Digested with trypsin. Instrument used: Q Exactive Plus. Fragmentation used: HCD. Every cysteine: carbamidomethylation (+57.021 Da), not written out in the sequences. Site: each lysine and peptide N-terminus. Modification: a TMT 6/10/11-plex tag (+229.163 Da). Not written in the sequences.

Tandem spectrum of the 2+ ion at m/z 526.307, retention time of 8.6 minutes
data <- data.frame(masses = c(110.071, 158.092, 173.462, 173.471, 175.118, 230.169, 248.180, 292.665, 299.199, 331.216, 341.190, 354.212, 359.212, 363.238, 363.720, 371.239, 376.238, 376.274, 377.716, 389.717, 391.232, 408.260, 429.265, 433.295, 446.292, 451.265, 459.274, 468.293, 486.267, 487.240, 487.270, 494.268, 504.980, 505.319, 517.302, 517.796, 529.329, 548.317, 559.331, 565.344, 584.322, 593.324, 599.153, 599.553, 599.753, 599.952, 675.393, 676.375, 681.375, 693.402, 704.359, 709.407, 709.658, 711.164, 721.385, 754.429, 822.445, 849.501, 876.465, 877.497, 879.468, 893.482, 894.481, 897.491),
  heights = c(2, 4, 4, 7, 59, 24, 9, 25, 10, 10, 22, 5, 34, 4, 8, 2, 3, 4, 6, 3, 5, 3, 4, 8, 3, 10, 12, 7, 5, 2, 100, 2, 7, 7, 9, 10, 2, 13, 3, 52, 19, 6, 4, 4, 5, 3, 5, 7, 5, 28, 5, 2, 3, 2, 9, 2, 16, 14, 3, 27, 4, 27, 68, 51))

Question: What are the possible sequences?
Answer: EQPPPVR
Confidence: 98%

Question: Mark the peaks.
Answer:
y1-NH3 158.092
y1 175.118
intact tag 230.169
a1 331.216
y3-NH3 354.212
b1 359.212
y3 371.239
int PPPV 391.232
y4-NH3 451.265
a2 459.274
y4 468.293
b2 487.270
parent-H2O++ 517.302
parent-NH3++ 517.796
y5-NH3 548.317
y5 565.344
b3 584.322
y6-NH3 676.375
b4 681.375
y6 693.402
a6 849.501
b6 877.497

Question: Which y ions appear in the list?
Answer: y1, y3, y4, y5 and y6.